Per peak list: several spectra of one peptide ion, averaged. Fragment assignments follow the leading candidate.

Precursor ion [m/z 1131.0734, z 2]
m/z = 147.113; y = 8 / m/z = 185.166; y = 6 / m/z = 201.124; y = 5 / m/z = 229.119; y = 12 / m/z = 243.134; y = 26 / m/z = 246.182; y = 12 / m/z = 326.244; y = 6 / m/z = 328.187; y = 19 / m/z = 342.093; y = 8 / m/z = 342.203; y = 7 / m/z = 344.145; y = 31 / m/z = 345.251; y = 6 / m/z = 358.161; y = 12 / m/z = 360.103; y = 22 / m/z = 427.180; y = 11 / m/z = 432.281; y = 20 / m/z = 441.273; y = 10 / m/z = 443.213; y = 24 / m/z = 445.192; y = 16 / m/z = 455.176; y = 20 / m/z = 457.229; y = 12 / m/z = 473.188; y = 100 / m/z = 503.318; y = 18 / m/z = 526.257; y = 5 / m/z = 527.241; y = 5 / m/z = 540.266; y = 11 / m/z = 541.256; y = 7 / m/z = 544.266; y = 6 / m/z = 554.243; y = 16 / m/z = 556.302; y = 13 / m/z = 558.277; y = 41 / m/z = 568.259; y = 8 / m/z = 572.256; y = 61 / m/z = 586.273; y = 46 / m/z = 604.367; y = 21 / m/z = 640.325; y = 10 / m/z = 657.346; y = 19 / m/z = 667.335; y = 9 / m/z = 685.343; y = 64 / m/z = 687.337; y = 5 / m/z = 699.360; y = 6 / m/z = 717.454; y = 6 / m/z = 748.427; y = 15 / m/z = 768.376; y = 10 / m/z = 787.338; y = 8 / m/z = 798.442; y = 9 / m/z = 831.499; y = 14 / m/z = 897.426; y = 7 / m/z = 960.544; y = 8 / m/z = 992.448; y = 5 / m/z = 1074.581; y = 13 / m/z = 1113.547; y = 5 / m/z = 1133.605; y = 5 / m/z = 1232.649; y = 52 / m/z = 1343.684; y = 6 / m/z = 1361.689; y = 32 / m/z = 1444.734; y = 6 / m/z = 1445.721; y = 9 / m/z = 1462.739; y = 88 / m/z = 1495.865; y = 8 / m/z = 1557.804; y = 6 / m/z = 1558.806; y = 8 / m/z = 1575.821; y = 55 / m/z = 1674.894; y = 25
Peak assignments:
| m/z | ion |
|---|---|
| 147.113 | y1 |
| 243.134 | b2 |
| 246.182 | y2 |
| 326.244 | internal-IVI |
| 328.187 | internal-DIV |
| 342.093 | internal-EDD-H2O |
| 344.145 | internal-DDI |
| 345.251 | y3 |
| 358.161 | b3 |
| 360.103 | internal-EDD |
| 432.281 | y4 |
| 441.273 | internal-DIVI |
| 443.213 | internal-DDIV |
| 445.192 | a4 |
| 455.176 | b4-H2O |
| 473.188 | b4 |
| 503.318 | y5 |
| 558.277 | y11-NH3^2+ |
| 568.259 | b5-H2O |
| 586.273 | b5 |
| 604.367 | y6 |
| 657.346 | a6 |
| 667.335 | b6-H2O |
| 685.343 | b6 |
| 717.454 | y7 |
| 831.499 | y8 |
| 960.544 | y9 |
| 1445.721 | y14-H2O |
| 1558.806 | y15-H2O |
Match: IEDDIVITETGN[+0.9840]ENLTASVVK
Conf.: 0.98
PTMs: deamidation on N12
Chemical formula: C96H161N23O39
Share of listed intensity explained: 52%
Source protein: Xaa-Pro aminopeptidase (pepP, P15034)
Location: 406-426
Species: Escherichia coli

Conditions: The biological material was derived from Escherichia coli. The spectra were recorded with HCD fragmentation.